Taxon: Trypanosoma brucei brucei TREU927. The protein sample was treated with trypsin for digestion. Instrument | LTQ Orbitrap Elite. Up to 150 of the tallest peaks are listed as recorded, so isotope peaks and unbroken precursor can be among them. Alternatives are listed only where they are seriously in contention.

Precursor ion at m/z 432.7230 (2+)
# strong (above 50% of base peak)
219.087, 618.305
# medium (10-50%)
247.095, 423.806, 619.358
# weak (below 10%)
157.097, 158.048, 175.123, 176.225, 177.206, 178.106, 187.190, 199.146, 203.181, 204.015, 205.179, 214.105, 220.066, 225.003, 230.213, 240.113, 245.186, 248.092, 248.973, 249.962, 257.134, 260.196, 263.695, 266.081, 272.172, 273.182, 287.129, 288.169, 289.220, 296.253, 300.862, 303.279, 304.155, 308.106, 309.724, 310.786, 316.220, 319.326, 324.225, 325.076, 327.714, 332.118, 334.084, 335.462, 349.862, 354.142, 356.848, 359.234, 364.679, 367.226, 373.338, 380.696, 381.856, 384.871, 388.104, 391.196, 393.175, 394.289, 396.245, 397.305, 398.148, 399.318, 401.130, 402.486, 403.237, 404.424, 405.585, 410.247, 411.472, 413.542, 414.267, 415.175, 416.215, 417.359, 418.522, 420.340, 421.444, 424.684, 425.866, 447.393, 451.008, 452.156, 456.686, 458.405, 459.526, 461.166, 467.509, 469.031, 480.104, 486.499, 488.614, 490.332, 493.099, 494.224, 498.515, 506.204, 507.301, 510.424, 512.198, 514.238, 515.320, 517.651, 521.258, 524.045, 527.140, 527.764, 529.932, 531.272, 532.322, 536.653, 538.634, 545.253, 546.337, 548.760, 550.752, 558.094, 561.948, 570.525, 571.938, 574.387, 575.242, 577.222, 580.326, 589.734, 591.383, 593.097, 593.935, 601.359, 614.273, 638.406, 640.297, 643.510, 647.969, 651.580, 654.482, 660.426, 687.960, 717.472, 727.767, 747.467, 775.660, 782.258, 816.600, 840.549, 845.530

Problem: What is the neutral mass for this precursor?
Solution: From (m/z − 1.00728) × 2 we get 863.431 Da.

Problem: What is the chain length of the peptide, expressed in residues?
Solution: The peptide has 7 residues.

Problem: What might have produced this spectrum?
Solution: FVSVC(cam)PR
Probability correct: 98%
Alternative assignments: none close

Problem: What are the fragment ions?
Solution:
* 618.31 = y_5
* 415.18 = y_3-NH3
* 531.27 = y_4
* 175.12 = y_1
* 272.17 = y_2
* 575.24 = b_5-H2O
* 514.24 = y_4-NH3

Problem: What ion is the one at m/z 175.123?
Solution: m/z 175.123 is assigned as y_1, that is, the last residue (R), charge 1+.

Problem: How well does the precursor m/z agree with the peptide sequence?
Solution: Calculated m/z: 432.7235; error: -1.1 ppm.

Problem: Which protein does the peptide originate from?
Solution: SAM-dependent MTase RsmB/NOP-type domain-containing protein (Tb11.01.8230, Q381D3), residues 519 to 525.